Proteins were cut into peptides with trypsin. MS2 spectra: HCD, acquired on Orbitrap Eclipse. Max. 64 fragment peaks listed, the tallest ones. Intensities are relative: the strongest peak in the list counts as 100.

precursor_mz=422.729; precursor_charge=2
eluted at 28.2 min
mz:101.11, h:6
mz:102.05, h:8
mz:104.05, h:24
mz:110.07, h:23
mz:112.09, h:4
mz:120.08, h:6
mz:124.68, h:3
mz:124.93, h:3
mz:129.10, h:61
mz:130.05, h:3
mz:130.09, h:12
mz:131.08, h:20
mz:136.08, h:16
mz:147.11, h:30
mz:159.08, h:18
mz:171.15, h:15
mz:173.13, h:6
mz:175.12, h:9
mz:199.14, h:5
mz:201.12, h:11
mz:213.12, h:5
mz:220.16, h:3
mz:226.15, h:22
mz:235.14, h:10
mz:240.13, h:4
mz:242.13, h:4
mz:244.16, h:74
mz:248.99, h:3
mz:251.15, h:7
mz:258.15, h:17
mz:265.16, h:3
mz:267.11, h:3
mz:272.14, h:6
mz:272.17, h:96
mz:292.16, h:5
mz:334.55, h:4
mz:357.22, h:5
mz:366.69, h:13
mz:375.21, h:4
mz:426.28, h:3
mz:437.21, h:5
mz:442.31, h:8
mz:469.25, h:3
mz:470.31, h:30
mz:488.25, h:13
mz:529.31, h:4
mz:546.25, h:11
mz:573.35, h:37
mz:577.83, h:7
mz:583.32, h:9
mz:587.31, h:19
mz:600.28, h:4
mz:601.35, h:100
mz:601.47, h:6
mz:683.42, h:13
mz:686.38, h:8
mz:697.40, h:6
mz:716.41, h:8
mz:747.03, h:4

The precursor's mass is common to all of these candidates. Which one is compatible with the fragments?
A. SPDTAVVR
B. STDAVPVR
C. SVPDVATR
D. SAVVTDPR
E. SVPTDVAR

D

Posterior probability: 0.99
Marked peaks:
175.12,y1
272.17,y2
488.25,y4
587.31,y5
686.38,y6
159.08,b2
258.15,b3
240.13,b3-H2O
131.08,a2
112.09,imm. R-NH3